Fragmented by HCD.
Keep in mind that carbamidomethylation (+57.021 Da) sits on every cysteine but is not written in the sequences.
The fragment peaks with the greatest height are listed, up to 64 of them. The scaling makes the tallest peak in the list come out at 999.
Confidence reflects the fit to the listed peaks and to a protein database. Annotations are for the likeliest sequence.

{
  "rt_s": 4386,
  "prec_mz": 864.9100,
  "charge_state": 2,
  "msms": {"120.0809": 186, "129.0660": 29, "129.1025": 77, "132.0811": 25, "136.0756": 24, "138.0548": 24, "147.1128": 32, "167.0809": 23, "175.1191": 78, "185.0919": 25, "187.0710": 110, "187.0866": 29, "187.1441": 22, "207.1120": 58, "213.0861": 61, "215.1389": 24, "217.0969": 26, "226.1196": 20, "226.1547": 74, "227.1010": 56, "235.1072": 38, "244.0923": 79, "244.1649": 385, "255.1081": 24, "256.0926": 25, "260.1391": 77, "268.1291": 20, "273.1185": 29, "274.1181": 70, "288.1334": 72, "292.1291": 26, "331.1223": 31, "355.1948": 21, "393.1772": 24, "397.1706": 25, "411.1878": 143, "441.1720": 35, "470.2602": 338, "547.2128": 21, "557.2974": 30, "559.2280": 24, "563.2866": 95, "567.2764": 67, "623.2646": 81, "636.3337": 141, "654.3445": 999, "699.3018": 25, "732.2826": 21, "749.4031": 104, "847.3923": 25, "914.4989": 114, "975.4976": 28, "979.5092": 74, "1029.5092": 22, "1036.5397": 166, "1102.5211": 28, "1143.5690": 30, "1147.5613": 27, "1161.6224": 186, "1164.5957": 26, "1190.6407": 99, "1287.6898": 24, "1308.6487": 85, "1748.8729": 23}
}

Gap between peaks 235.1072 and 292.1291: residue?
The separation is 57.0219, consistent with glycine (G) at residue mass 57.0215.

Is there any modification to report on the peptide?
No modifications to list.

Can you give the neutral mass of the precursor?
The calculation (m/z − 1.00728) × 2 returns 1727.805 Da.

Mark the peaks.
147.1128: y1 +K; 244.1649: y2 +P; 470.2602: y4 +PE; 557.2974: y5 +S; 654.3445: y6 +P; 979.5092: y9 +LPD; 1036.5397: y10 +G; 1164.5957: y11 +Q; 1308.6487: y13 +GS; 235.1072: b2 +FS; 292.1291: b3 +G; 129.1025: y1-18; 226.1547: y2-18; 355.1948: y3-18; 636.3337: y6-18; 1147.5613: y11-17; 217.0969: b2-18; 274.1181: b3-18; 547.2128: b6-18; 207.1120: a2; 167.0809: int PS-18; 185.0919: int PS; 187.0710: int GE; 213.0861: int PD; 227.1010: int PE; 244.0923: int GEG; 255.1081: int GSQ-18; 273.1185: int GSQ; 331.1223: int SGEG; 397.1706: int PDPS; 411.1878: int PSPE; 623.2646: int PDPSPE; 120.0809: imm. F

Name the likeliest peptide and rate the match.
FSGEGSQGLPDPSPEPK
Match confidence: confident, 99%
Also possible: nothing close

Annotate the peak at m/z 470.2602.
m/z 470.2602 is due to y4, that is, the last 4 residues (PEPK), charge 1+.

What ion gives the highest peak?
Peak at m/z 654.3445, assigned y6: the last 6 residues (PSPEPK), charge 1+.

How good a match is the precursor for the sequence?
m/z (calc) = 864.9074; error = +3.0 ppm.

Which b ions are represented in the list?
b2 and b3.